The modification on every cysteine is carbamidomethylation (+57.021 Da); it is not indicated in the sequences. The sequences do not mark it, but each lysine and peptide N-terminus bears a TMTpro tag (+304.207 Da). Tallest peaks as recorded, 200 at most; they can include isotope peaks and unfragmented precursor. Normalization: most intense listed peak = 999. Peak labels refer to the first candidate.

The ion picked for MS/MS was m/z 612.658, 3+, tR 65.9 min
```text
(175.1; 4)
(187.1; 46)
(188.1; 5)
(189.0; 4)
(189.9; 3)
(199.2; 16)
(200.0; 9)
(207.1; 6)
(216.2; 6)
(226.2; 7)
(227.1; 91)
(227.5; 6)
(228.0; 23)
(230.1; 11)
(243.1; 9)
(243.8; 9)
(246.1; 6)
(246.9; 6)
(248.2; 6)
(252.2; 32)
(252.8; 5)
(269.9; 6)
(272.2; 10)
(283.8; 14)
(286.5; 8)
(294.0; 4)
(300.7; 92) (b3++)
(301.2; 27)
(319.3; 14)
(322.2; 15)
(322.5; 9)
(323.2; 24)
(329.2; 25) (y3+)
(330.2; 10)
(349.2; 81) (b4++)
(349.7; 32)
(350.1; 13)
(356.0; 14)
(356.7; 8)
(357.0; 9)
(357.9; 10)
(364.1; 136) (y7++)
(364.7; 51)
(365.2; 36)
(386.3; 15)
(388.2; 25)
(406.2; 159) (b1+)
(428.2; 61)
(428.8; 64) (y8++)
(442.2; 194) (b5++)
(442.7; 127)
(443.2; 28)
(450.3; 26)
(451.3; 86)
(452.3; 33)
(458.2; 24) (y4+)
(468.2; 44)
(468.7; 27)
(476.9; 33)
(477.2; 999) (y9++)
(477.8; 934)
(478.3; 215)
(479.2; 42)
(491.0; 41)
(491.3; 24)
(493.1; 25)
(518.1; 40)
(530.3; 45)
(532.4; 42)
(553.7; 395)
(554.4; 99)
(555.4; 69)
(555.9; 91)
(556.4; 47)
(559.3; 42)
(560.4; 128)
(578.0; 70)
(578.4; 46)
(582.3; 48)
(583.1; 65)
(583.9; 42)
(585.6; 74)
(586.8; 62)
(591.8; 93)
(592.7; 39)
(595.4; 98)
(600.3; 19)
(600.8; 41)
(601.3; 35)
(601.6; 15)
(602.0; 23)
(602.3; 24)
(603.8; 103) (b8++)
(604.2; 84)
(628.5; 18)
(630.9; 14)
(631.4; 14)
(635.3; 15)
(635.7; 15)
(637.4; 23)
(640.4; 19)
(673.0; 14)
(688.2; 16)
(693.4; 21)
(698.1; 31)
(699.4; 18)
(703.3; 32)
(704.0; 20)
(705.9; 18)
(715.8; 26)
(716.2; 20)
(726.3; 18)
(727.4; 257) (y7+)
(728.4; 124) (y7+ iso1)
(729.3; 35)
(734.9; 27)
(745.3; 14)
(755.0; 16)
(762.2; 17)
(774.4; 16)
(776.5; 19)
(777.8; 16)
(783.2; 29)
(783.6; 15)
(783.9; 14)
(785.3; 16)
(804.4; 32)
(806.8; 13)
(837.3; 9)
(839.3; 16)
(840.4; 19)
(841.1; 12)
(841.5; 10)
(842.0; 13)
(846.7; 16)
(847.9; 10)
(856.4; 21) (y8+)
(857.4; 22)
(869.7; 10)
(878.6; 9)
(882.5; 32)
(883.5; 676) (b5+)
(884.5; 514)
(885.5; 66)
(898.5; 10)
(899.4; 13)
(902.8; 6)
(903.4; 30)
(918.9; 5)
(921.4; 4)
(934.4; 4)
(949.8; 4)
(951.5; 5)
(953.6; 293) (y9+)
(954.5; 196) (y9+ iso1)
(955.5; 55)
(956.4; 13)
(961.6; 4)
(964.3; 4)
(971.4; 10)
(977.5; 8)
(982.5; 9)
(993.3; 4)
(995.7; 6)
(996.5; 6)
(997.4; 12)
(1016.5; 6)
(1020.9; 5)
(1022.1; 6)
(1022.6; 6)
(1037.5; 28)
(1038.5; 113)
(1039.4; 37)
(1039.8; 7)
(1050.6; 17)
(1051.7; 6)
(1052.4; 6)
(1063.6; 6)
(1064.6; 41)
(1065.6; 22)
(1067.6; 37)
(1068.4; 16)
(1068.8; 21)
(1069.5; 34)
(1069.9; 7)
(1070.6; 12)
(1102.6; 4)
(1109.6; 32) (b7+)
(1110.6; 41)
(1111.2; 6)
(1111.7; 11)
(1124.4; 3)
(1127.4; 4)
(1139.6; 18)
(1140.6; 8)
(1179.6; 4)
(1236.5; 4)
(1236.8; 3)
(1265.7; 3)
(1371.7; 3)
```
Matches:
1. TPPPWPEPTAEPGR [very high]
Chemical formula: C78[13C]7H127N19[15N]2O24 | Monoisotopic mass: 1834.9538 Da | Share of listed intensity explained: 35% | Protein match: Secreted protein (KY5_2687c, A0A291Q892) | Protein's organism: Streptomyces formicae | Measured neutral mass: 1834.952 Da | Order not shown by the fragments: T9-A10, P12-R14

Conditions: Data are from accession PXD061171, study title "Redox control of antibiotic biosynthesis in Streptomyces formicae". Species of origin: Streptomyces formicae. Sample details: material: whole-cell biomass; medium: SFM agar; time: 5 days growth. The digesting enzyme was trypsin. Fragmentation was carried out by CID, with Orbitrap Eclipse as the instrument. Fragment masses are of low resolution, good to about 0.5 m/z.